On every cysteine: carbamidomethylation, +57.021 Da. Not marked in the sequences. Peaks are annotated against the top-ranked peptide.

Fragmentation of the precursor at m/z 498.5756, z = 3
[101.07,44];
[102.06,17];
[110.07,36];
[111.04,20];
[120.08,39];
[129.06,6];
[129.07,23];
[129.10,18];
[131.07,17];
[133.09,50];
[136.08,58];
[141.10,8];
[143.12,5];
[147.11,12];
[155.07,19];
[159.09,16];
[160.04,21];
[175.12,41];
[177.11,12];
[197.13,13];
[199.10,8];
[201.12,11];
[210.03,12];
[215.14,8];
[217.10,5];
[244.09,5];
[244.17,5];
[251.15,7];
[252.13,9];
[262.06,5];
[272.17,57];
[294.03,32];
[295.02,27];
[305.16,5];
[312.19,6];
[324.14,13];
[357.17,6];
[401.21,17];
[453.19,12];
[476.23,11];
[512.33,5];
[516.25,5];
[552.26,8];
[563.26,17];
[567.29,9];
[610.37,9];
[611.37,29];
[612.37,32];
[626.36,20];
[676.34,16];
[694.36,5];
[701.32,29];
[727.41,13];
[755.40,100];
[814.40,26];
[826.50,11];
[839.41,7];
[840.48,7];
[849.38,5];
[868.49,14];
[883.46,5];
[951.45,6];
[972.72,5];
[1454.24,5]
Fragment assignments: 101.07: a2; 102.06: immonium E; 110.07: immonium H; 129.07: b2; 159.09: immonium W; 175.12: y1; 272.17: y2; 357.17: b4; 401.21: y3; 453.19: int(EWH); 476.23: y8 2+; 516.25: y4; 701.32: y6; 814.40: y7; 951.45: y8
Call: GAVEWHINADEPR
Probability: 99%
Competing matches: n/a
Monoisotopic mass: 1492.7059 Da; Cleavages seen: 9 of 12; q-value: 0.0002; Residues whose order the peaks leave open: G1-A2, V3-E4, N8-A9

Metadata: Digested with trypsin. The data come from Orbitrap Fusion. Fragment m/z values are singly charged equivalents where a charge could be assigned, and as recorded otherwise.